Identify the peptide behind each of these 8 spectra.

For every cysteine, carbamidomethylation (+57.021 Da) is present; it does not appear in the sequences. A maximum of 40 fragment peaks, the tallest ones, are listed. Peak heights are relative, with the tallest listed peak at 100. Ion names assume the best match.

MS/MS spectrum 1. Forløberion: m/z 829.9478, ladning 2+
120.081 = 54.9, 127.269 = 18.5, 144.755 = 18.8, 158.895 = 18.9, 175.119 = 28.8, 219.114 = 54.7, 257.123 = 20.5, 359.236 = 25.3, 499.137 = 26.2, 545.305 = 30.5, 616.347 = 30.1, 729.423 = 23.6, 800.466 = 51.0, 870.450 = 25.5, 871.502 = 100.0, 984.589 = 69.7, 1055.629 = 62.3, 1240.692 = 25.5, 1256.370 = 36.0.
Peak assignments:
y9	871.502
y10	984.589
y11	1055.629
F immonium	120.081
b2	219.114
y8	800.466
y5	545.305
y6	616.347
y1	175.119
y13	1240.692
y3	359.236
y7	729.423
int. GQA	257.123
First choice: FAAEGQALAALAGELAR
Confidence in the match: high, 99%
Precursor mass error: +1.4 ppm
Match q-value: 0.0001
Order taken from the database: F1-A2, A3-E4, G5-Q6, G13-E14, L15-A16

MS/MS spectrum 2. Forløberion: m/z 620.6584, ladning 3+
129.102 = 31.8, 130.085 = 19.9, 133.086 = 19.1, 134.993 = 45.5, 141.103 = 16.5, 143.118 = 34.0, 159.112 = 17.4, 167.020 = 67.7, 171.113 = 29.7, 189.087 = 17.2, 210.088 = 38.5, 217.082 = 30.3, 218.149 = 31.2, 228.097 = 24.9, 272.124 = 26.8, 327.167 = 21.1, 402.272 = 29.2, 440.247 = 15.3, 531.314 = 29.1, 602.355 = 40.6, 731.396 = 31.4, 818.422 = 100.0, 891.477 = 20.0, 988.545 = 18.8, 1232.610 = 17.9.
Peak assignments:
y8	818.422
y6	602.355
int. LG-28	143.118
y1-18	129.102
y7	731.396
y2	218.149
int. SE	217.082
int. LG	171.113
y4	402.272
y5	531.314
int. AEA	272.124
b3-18	228.097
b4-18	327.167
y1-17	130.085
y10	988.545
y12	1232.610
int. TS	189.087
b5-18	440.247
First choice: GTSVLGLEDGLSEAEALAK
Confidence in the match: fairly high, 90%
Precursor mass error: +0.5 ppm
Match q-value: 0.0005
Order taken from the database: G1-L7, E8-D9, G10-L11, A16-L17, A18-K19

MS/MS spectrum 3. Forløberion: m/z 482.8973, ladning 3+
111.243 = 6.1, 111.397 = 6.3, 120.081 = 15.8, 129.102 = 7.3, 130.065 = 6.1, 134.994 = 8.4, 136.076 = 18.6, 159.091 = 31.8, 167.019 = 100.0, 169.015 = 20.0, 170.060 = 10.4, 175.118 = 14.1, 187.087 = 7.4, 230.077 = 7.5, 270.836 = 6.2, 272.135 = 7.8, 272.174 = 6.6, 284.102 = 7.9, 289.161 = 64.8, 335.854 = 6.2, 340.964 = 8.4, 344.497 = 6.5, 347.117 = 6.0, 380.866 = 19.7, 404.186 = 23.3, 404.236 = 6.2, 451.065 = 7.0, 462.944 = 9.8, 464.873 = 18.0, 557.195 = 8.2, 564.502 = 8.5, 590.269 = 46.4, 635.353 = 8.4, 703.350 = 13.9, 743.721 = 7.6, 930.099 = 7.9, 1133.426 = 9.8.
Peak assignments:
y2	289.161
y4	590.269
W immonium	159.091
y3	404.186
y1	175.118
y5	703.350
b5-17	557.195
b2-17	284.102
y2-17	272.135
First choice: WNTGDVAIWDNR
Confidence in the match: fairly high, 90%
Precursor mass error: +0.9 ppm
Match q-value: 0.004
Order taken from the database: W1-A7

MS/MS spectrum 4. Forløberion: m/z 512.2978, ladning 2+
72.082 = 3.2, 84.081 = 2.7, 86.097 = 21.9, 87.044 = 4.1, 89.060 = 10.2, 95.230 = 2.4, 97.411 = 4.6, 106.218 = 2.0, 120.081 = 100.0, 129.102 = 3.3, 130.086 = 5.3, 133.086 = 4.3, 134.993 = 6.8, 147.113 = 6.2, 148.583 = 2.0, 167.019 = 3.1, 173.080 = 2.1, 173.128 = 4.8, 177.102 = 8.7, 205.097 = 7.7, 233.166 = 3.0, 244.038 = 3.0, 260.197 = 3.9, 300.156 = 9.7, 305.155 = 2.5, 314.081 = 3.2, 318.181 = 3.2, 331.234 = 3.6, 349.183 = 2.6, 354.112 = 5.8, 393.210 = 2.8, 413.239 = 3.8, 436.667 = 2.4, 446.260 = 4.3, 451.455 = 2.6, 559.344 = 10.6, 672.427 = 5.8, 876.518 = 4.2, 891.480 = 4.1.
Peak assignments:
F immonium	120.081
L/I immonium	86.097
y5	559.344
int. LDA	300.156
a2	177.102
b2	205.097
y1	147.113
y6	672.427
y1-17	130.086
y4	446.260
y8	876.518
y2	260.197
int. LLDA	413.239
y3	331.234
y1-18	129.102
int. GFL	318.181
K-17 immonium	84.081
First choice: FGFLLDALK
Confidence in the match: high, 99%
Precursor mass error: +1.0 ppm
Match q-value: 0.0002
Order taken from the database: none

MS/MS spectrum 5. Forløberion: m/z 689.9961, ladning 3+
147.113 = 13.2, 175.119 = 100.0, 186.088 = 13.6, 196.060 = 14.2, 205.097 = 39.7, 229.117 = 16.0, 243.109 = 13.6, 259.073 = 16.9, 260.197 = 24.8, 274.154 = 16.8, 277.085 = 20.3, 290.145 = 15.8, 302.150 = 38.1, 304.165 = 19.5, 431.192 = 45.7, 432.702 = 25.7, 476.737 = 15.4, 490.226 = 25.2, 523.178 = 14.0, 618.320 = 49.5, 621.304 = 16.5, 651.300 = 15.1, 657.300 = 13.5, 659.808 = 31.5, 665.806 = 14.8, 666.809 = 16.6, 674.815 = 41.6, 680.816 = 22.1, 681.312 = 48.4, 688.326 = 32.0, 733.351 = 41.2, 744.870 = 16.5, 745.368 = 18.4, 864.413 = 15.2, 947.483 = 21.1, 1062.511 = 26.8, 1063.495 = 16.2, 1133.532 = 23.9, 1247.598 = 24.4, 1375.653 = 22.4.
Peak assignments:
y1	175.119
y5	618.320
y6	733.351
b2	205.097
y13(2+)	688.326
y12(2+)	659.808
y9	1062.511
y4	490.226
y11	1247.598
y10	1133.532
y13	1375.653
y8	947.483
int. EM(ox)	277.085
b3	304.165
y14(2+)+i	745.368
int. EM(ox)-18	259.073
y14(2+)	744.870
int. VE	229.117
y2	290.145
y12-17(2+)	651.300
int. GAN	243.109
int. AN	186.088
First choice: FGVEM(ox)IGANADTIDKAEDR
Confidence in the match: high, 99%
Precursor mass error: +4.1 ppm
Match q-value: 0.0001
Order taken from the database: F1-G2, E4-M5, T12-I13, A16-E17

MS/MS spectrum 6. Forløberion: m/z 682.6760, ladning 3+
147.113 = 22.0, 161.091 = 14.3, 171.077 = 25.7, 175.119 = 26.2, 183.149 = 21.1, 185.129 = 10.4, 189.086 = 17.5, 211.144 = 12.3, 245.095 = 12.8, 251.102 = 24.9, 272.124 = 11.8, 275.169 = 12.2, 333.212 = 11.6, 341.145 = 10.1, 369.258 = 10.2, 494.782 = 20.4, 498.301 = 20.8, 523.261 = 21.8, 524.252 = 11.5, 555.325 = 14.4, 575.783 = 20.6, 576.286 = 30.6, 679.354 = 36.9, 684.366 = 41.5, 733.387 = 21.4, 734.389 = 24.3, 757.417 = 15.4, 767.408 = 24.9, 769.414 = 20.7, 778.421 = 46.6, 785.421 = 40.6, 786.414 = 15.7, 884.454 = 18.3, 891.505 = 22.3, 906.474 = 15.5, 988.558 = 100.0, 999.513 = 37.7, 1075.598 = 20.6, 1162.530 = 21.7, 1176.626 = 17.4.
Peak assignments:
b6	684.366
b7	785.421
b9	999.513
b7-18	767.408
y1	147.113
y10	1162.530
b4	498.301
y7	769.414
y8	884.454
a7	757.417
b5	555.325
y3	333.212
y9(2+)	524.252
b3	369.258
First choice: RVLEGETVDYDGEHISVK
Confidence in the match: high, 99%
Precursor mass error: -0.2 ppm
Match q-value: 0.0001
Order taken from the database: R1-L3, G12-I15, S16-V17

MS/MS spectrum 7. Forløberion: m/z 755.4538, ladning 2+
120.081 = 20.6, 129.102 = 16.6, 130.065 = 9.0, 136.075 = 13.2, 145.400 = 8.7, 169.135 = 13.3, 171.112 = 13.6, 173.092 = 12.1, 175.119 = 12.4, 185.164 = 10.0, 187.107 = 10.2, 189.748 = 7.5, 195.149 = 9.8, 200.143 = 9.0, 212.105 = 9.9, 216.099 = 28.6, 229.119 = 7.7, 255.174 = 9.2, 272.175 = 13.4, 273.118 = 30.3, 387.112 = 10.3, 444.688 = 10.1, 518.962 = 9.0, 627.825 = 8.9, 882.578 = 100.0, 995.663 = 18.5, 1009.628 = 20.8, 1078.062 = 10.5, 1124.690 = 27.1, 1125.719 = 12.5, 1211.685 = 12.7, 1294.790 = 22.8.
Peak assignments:
y8	882.578
b3	273.118
b2	216.099
y10	1124.690
y12	1294.790
y9	995.663
int. GL	171.112
y1	175.119
int. TA	173.092
First choice: SQGLEIPVLILTAR
Confidence in the match: fairly high, 90%
Precursor mass error: +0.3 ppm
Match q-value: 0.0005
Order taken from the database: S1-Q2, P7-A13

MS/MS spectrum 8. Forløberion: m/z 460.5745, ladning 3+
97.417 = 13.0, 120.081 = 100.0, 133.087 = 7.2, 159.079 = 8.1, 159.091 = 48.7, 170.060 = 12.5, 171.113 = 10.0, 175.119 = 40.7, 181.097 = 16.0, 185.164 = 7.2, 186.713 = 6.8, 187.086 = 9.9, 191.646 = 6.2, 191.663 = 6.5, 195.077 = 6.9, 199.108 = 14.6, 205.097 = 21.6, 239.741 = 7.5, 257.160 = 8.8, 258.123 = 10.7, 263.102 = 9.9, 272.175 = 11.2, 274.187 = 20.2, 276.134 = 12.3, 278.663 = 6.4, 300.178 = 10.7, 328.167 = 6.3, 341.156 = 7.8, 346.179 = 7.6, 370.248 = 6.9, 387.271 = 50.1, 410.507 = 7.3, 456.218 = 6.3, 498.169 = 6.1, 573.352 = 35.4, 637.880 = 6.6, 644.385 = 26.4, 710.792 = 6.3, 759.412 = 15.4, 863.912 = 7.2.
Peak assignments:
F immonium	120.081
y3	387.271
W immonium	159.091
y1	175.119
y4	573.352
y5	644.385
b2	205.097
y2	274.187
int. PT-18	181.097
y6	759.412
int. PT	199.108
b3	276.134
b3-18	258.123
int. PT-28	171.113
int. FD	263.102
b2-18	187.086
y2-17	257.160
y3-17	370.248
y4-17(2+)	278.663
b5-18	456.218
First choice: FGAPTFDAWIVR
Confidence in the match: high, 99%
Precursor mass error: -1.2 ppm
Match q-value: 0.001
Order taken from the database: F1-G2, P4-F6

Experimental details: Protein digestion was performed with trypsin. The peptide ions were fragmented by HCD; the mass spectrometer was Q Exactive.